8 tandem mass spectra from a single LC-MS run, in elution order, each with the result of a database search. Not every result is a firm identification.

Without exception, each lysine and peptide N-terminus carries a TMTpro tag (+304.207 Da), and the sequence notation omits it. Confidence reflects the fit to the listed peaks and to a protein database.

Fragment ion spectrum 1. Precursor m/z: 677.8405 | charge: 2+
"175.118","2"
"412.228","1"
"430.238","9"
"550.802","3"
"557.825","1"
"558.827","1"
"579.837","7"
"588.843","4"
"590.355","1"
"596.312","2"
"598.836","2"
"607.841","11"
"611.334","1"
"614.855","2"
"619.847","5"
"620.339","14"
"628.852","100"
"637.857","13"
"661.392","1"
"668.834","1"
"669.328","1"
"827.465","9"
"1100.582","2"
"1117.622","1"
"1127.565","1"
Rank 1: ERAPS[+79.9663]PASR
ID confidence: high
Error: -4.6 ppm; Residues whose order the peaks leave open: E1-R2, P4-S5, P6-S8
Peak annotations:
- 175.118: y1
- 412.228: y4-H2O
- 430.238: y4
- 590.355: b2
- 596.312: y6-H3PO4
- 628.852: precursor-H3PO4 2+
- 661.392: b3
- 668.834: precursor-H2O 2+
- 669.328: precursor-NH3 2+
- 827.465: b5-H3PO4

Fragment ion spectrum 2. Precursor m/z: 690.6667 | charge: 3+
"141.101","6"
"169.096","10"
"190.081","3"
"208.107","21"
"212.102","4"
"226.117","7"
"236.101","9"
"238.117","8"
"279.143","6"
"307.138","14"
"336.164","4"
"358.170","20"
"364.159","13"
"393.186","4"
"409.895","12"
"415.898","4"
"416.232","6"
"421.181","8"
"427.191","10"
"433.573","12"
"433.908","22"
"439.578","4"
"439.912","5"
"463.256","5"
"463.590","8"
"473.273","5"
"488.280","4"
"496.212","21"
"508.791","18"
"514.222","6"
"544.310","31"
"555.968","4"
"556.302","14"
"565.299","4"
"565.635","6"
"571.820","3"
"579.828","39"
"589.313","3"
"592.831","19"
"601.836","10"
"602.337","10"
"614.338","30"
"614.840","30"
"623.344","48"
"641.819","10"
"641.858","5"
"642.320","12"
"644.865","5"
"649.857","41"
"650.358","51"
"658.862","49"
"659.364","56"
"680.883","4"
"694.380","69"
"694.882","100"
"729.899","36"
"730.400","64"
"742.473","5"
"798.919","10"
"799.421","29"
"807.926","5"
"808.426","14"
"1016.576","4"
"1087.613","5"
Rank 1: RPAASSAAAASAAASS[+79.9663]PAGGG
ID confidence: high
Lower-ranked matches: RPAASSAAAASAAAS[+79.9663]SPAGGG (very low)
Too few site-determining ions to place the modification firmly.
Error: -3.9 ppm; Termini: one end was not made by the enzyme; Residues whose order the peaks leave open: R1-A7, S15-S16, P17-A18
Peak annotations under the best match:
- 141.101: PA-CO internal
- 169.096: PA internal
- 190.081: y3
- 226.117: PAG internal
- 358.170: y5
- 427.191: y6-H3PO4
- 473.273: b7 2+
- 508.791: b8 2+
- 514.222: y7-H3PO4
- 544.310: b9 2+
- 579.828: b10 2+
- 614.338: b11-H2O 2+
- 614.840: b11-H2O 2+ iso1
- 623.344: b11 2+
- 649.857: b12-H2O 2+
- 650.358: b12-H2O 2+ iso1
- 658.862: b12 2+
- 659.364: b12 2+ iso1
- 694.380: b13 2+
- 694.882: b13 2+ iso1
- 729.899: b14 2+
- 730.400: b14 2+ iso1
- 807.926: b16-H3PO4 2+
- 1016.576: b8
- 1087.613: b9

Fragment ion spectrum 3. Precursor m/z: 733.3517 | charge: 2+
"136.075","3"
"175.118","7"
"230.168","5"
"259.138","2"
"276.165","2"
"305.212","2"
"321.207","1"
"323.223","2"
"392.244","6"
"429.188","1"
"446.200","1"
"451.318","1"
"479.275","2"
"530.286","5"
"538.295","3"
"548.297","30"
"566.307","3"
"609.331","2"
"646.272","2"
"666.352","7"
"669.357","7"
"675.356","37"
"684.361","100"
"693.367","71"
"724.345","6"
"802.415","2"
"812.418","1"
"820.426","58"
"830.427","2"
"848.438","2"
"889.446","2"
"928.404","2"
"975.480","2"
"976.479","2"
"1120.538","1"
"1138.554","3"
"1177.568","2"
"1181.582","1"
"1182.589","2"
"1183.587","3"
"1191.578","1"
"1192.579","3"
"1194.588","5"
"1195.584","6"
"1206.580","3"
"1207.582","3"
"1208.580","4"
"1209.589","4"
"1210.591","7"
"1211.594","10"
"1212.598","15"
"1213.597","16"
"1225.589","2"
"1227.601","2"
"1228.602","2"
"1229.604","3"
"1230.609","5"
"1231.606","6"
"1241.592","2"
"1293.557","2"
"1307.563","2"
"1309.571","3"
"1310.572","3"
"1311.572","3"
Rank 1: SSS[+79.9663]PGGAYVTR
ID confidence: very high
Error: -3.1 ppm; Termini: one end was not made by the enzyme; Residues whose order the peaks leave open: P4-G5, Y8-V9
Peak annotations:
- 136.075: immonium Y
- 175.118: y1
- 259.138: y2-NH3
- 276.165: y2
- 305.212: whole tag
- 392.244: b1
- 446.200: PGGAY internal
- 479.275: b2
- 538.295: y4
- 548.297: b3-H3PO4
- 609.331: y5
- 646.272: b3
- 666.352: y6
- 684.361: precursor-H3PO4 2+
- 724.345: precursor-H2O 2+
- 802.415: y8-H2O
- 820.426: y8
- 830.427: b7-H3PO4
- 889.446: y9-H3PO4
- 928.404: b7
- 976.479: y10-H3PO4

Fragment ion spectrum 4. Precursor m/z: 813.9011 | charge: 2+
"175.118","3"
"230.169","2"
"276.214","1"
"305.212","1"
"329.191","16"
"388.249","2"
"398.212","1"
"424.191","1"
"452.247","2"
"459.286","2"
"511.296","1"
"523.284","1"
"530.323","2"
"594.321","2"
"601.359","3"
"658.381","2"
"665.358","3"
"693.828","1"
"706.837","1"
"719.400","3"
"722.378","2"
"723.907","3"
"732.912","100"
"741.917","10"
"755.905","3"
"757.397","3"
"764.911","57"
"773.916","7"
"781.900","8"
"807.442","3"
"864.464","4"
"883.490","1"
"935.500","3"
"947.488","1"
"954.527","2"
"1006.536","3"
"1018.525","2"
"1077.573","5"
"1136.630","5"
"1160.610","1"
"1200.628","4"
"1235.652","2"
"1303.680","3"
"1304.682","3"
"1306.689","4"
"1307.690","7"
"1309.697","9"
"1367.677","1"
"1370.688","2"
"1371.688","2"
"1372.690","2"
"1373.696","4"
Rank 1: M[+15.9949]AAAGPGAALS[+79.9663]PGR
ID confidence: very high
Error: -2.8 ppm; Residues whose order the peaks leave open: P6-A8, L10-S11, P12-G13
Peak annotations:
- 175.118: y1
- 305.212: whole tag
- 329.191: y3
- 398.212: y4-H3PO4
- 452.247: b1
- 459.286: b2-CH4SO
- 511.296: y5-H3PO4
- 523.284: b2
- 530.323: b3-CH4SO
- 594.321: b3
- 601.359: b4-CH4SO
- 658.381: b5-CH4SO
- 665.358: b4
- 722.378: b5
- 764.911: precursor-H3PO4 2+
- 781.900: precursor-CH4SO 2+
- 807.442: y9-H3PO4
- 864.464: y10-H3PO4
- 883.490: b8-CH4SO
- 935.500: y11-H3PO4
- 947.488: b8
- 954.527: b9-CH4SO
- 1006.536: y12-H3PO4
- 1018.525: b9
- 1077.573: y13-H3PO4
- 1200.628: b11-H3PO4

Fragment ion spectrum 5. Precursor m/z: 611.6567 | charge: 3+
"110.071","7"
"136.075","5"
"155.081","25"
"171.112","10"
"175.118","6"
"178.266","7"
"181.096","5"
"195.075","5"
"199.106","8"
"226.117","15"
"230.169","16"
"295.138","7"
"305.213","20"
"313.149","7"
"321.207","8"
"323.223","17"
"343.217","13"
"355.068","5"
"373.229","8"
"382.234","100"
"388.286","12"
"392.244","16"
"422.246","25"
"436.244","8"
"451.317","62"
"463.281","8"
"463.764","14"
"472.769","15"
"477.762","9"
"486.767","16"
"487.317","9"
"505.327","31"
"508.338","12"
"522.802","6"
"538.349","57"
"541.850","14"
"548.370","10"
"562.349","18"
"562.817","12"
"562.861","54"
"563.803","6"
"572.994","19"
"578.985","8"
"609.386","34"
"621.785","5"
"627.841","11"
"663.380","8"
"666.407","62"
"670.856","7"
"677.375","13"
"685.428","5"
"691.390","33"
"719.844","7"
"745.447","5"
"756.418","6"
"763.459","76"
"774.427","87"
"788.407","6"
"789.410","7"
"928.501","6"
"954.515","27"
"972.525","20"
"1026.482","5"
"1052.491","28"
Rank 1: SIGET[+79.9663]PTPGASK
ID confidence: very high
Error: -5.2 ppm; Termini: one end was not made by the enzyme; Residues whose order the peaks leave open: T5-T7
Peak annotations:
- 155.081: PG internal
- 171.112: IG internal
- 181.096: PT-H2O internal
- 199.106: PT internal
- 226.117: PGA internal
- 305.213: whole tag
- 313.149: PGAS internal
- 373.229: y5-H2O 2+
- 382.234: y5 2+
- 392.244: b1
- 451.317: y1
- 472.769: y7-NH3 2+
- 487.317: b2-H2O
- 505.327: b2
- 522.802: y8-H3PO4 2+
- 538.349: y2
- 562.349: b3
- 609.386: y3
- 666.407: y4
- 691.390: b4
- 745.447: y5-H2O
- 763.459: y5
- 774.427: b5-H3PO4
- 972.525: b7-H3PO4
- 1052.491: b7-H2O

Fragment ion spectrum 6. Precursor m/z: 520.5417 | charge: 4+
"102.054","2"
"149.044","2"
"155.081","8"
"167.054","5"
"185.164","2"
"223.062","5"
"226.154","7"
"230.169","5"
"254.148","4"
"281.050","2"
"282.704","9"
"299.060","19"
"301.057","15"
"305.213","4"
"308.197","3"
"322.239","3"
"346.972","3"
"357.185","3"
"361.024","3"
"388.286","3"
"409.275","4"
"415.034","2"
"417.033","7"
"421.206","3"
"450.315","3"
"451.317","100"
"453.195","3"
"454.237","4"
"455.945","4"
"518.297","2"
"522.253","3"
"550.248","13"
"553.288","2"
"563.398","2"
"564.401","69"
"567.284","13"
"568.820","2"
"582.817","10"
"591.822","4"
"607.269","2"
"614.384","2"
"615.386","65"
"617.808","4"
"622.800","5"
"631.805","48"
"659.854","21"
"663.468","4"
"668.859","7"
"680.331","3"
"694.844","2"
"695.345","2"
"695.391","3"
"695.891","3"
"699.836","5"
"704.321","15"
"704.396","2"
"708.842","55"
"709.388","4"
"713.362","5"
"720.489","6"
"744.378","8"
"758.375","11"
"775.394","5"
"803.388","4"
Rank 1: ART[+79.9663]PPPEEPGVLK
ID confidence: high
Error: -2.2 ppm; Residues whose order the peaks leave open: A1-T3, P6-E7
Peak annotations:
- 102.054: immonium E
- 155.081: PG internal
- 254.148: PGV internal
- 282.704: y2 2+
- 305.213: whole tag
- 308.197: b3-H3PO4 2+
- 357.185: b3 2+
- 409.275: y5 2+
- 421.206: PPPE internal
- 451.317: y1
- 453.195: PPEE internal
- 454.237: b5 2+
- 518.297: b7-H3PO4 2+
- 550.248: PPPEE internal
- 564.401: y2
- 567.284: b7 2+
- 582.817: b8-H3PO4 2+
- 607.269: PPEEPG internal
- 615.386: b3-H3PO4
- 622.800: b8-H2O 2+
- 631.805: b8 2+
- 659.854: b10-H3PO4 2+
- 663.468: y3
- 680.331: b9 2+
- 695.345: b3-H2O
- 699.836: b10-H2O 2+
- 708.842: b10 2+
- 709.388: b11-H3PO4 2+
- 713.362: b3
- 720.489: y4
- 758.375: b11 2+

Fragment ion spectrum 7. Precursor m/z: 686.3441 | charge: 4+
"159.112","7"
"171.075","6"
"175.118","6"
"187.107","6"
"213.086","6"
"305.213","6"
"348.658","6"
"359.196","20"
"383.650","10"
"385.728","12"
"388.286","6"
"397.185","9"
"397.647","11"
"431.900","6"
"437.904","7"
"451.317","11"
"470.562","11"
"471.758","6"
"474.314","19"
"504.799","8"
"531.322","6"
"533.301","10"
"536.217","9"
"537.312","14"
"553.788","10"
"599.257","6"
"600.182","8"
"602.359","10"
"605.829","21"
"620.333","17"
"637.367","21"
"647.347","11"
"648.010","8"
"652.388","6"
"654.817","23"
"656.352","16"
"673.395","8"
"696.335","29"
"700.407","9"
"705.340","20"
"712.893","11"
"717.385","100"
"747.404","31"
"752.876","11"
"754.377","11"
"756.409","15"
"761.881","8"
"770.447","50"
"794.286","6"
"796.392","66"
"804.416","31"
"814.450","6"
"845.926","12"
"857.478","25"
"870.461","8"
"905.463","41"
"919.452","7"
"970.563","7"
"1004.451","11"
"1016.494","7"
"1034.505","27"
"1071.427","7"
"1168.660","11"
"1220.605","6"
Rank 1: S[+79.9663]KSDSDTLSVETSPSSVATR
ID confidence: moderate
Lower-ranked matches: SKS[+79.9663]DSDTLSVETSPSSVATR (very low)
Too few site-determining ions to place the modification firmly.
Peak annotations under the best match:
- 159.112: SV-CO internal
- 175.118: y1
- 187.107: SV internal
- 305.213: whole tag
- 359.196: y7 2+
- 504.799: b4-H3PO4 2+
- 533.301: y5
- 553.788: b4 2+
- 605.829: b6-H3PO4 2+
- 620.333: y6
- 654.817: b6 2+
- 656.352: b7-H3PO4 2+
- 696.335: b7-H2O 2+
- 705.340: b7 2+
- 712.893: b8-H3PO4 2+
- 717.385: y7
- 752.876: b8-H2O 2+
- 756.409: b9-H3PO4 2+
- 761.881: b8 2+
- 796.392: b9-H2O 2+
- 804.416: y8
- 845.926: b10-H2O 2+
- 870.461: b11-H3PO4 2+
- 905.463: y9
- 919.452: b11 2+
- 1016.494: y10-H2O
- 1034.505: y10
- 1220.605: y12

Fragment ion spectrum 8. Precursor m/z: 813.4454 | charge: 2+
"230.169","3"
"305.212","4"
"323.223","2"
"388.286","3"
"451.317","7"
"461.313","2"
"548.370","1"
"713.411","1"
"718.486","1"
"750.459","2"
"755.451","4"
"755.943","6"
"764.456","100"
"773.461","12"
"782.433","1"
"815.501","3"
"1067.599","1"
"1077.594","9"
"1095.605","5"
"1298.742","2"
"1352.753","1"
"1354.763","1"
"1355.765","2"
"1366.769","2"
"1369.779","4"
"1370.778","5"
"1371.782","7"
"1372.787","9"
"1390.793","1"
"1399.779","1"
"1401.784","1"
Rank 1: RSVVS[+79.9663]FDK
ID confidence: low
Lower-ranked matches: RS[+79.9663]VVSFDK (very low)
Too few site-determining ions to place the modification firmly.
Peak annotations under the best match:
- 305.212: whole tag
- 451.317: y1
- 461.313: b1
- 713.411: y3
- 764.456: precursor-H3PO4 2+
- 782.433: y4-H3PO4
- 815.501: b5-H3PO4
- 1067.599: y7-H3PO4
- 1077.594: b7-H3PO4

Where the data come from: Sample conditions: fraction: 5. Proteolysis: trypsin. The experiment used HCD for fragmentation.